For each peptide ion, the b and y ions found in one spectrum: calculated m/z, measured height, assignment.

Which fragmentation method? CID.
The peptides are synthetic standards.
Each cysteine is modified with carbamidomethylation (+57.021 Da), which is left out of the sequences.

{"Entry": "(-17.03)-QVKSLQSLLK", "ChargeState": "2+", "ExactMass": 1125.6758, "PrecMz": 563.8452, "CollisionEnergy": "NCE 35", "mz": [260.197,339.203,373.281,377.708,426.235,458.795,460.313,539.319,588.372,667.377,701.456,754.409,788.488,867.493,916.583,980.578], "abundance": [14.0,8.0,5.0,1.0,18.0,45.0,37.0,15.0,33.0,8.0,47.0,6.0,100.0,11.0,3.0,12.0], "assignment": ["y2","b3","y3","b7^2","b4","y8^2","y4","b5","y5","b6","y6","b7","y7","b8","y8","b9"]}

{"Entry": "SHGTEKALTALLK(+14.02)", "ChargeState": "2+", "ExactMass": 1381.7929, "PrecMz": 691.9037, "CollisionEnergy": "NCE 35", "mz": [225.098,274.213,282.120,320.656,336.736,356.175,372.255,383.167,387.297,412.717,436.302,458.334,463.241,498.759,500.824,512.210,551.348,555.301,559.381,579.858,611.843,640.305,648.388,672.465,711.342,743.503,824.426,871.598,925.474,996.511,1000.640,1101.688,1109.595,1158.709,1222.679], "abundance": [35.0,7.0,8.0,2.0,3.0,3.0,1.0,9.0,6.0,2.0,2.0,18.0,3.0,5.0,3.0,24.0,3.0,12.0,21.0,96.0,7.0,21.0,56.0,24.0,9.0,62.0,11.0,45.0,6.0,6.0,21.0,21.0,10.0,100.0,17.0], "assignment": ["b2","y2","b3","b6^2","y6^2","b7^2","y7^2","b4","y3","b8^2","y8^2","y4","b9^2","b10^2","y9^2","b5","y10^2","b11^2","y5","y11^2","b12^2","b6","y12^2","y6","b7","y7","b8","y8","b9","b10","y9","y10","b11","y11","b12"]}

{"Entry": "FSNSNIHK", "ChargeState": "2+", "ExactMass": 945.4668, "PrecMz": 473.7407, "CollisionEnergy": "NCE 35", "mz": [147.113,235.108,256.153,284.172,349.151,356.690,397.256,400.688,436.183,511.299,550.226,598.331,663.310,712.374,799.406,800.369], "abundance": [24.4,36.0,2.3,24.4,7.0,37.2,14.0,77.9,17.4,18.6,3.5,60.4,11.6,100.0,39.5,80.2], "assignment": ["y1","b2","y4^2","y2","b3","y6^2","y3","b7^2","b4","y4","b5","y5","b6","y6","y7","b7"]}